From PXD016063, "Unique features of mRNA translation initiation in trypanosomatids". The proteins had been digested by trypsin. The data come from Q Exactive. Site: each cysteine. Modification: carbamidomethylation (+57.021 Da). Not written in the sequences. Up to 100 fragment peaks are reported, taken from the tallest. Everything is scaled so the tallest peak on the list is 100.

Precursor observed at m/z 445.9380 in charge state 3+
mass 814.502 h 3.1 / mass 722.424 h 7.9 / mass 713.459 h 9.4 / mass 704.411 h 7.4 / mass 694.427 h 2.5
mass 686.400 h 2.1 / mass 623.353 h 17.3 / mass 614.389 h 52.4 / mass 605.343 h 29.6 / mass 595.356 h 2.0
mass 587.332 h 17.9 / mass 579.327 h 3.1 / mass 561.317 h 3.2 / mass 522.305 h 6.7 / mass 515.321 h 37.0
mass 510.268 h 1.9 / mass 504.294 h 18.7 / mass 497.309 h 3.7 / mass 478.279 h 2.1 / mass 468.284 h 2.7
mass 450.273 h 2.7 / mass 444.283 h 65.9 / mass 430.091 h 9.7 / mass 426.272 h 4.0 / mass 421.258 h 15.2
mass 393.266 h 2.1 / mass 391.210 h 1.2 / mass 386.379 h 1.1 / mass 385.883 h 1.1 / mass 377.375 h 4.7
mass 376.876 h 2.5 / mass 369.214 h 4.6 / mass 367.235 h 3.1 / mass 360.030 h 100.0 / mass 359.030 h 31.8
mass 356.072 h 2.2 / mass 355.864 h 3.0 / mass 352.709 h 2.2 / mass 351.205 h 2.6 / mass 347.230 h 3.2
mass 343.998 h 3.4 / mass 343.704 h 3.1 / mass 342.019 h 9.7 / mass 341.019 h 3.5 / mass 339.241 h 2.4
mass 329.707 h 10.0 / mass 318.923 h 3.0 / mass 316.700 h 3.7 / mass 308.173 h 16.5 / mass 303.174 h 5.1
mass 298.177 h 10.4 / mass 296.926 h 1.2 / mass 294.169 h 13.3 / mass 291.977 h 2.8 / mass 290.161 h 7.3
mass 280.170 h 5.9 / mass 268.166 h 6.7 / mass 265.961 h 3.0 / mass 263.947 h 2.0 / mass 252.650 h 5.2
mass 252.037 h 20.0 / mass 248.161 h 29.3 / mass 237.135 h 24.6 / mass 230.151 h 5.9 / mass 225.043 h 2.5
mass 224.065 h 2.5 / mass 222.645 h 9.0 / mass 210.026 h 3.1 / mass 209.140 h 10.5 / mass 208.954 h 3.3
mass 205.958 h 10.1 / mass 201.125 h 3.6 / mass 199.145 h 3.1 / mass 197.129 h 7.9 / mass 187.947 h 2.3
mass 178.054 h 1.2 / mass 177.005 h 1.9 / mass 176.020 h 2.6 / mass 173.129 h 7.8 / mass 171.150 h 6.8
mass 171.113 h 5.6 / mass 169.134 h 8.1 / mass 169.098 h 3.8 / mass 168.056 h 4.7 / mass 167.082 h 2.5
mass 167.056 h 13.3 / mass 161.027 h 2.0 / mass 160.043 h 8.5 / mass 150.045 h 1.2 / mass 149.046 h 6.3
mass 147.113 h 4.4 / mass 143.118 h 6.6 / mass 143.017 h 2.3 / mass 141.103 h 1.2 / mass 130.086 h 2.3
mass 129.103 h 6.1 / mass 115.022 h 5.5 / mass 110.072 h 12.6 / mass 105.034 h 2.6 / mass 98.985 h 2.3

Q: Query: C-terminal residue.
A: That is lysine (K).

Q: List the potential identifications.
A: HVALTTVVAPVTK, 99%

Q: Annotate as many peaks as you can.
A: immonium H 110.072; y1-H2O 129.103; y1-NH3 130.086; int. AP-CO 141.103; int. VA-CO 143.118; y1 147.113; int. AP 169.098; int. PV-CO 169.134; int. VA 171.113; int. VV-CO 171.150; int. TV-CO 173.129; int. PV 197.129; int. VV 199.145; int. TV 201.125; a2 209.140; y4++ 222.645; y2-H2O 230.151; b2 237.135; y2 248.161; b5-H2O++ 252.650; int. VAP 268.166; b3-H2O 290.161; int. PVT 298.177; b6-H2O++ 303.174; b3 308.173; y3 347.230; b7-H2O++ 352.709; int. VVAP 367.235; int. APVT 369.214; b4 421.258; y4-H2O 426.272; y4 444.283; y5-H2O 497.309; b5-H2O 504.294; y5 515.321; b5 522.305; b12++ 595.356; b6-H2O 605.343; y6 614.389; b6 623.353; a7 694.427; b7-H2O 704.411; y7 713.459; b7 722.424; y8 814.502

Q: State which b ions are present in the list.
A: b2, b3, b4, b5, b6, b7 and b12.

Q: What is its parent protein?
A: 40S ribosomal protein S17, putative (Tc00.1047053508827.70, Q4DK40, Trypanosoma cruzi), residues 174 to 186; it is shared, with other genes numbering 1.

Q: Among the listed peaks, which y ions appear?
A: y1, y2, y3, y4, y5, y6, y7 and y8.